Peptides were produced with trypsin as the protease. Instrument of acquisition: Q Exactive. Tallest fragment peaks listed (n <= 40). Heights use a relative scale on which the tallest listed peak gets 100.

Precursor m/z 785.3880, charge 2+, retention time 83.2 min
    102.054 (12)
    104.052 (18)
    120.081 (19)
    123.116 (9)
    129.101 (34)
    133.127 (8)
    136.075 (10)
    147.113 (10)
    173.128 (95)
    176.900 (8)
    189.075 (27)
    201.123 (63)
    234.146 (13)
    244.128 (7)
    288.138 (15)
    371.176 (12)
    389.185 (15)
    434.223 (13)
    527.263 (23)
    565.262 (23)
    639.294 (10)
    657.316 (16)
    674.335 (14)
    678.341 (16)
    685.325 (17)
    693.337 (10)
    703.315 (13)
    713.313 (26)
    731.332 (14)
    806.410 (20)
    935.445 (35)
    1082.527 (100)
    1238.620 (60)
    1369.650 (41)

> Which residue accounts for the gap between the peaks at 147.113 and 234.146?
The interval measures 87.033 and matches serine (S), residue mass 87.032.

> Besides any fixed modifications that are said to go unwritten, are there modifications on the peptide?
Nope.

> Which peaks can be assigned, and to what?
147.11 y1; 234.15 y2; 434.22 y4; 565.26 y5; 678.34 y6; 806.41 y7; 935.45 y8; 1082.53 y9; 1238.62 y11; 1369.65 y12; 685.33 y12++; 201.12 b2; 389.19 b4; 129.10 y1-H2O; 371.18 b4-H2O; 173.13 a2; 288.14 int. VMG; 102.05 imm E; 104.05 imm M; 120.08 imm F

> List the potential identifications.
TVMGVFEQLMEASK
Certainty: near certain, 99%

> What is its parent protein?
Protein ZPS1 (ZPS1, Q12512), residues 103 to 116.

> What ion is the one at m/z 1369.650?
At m/z 1369.650: y12, corresponding to the last 12 residues (MGVFEQLMEASK), charge 1+.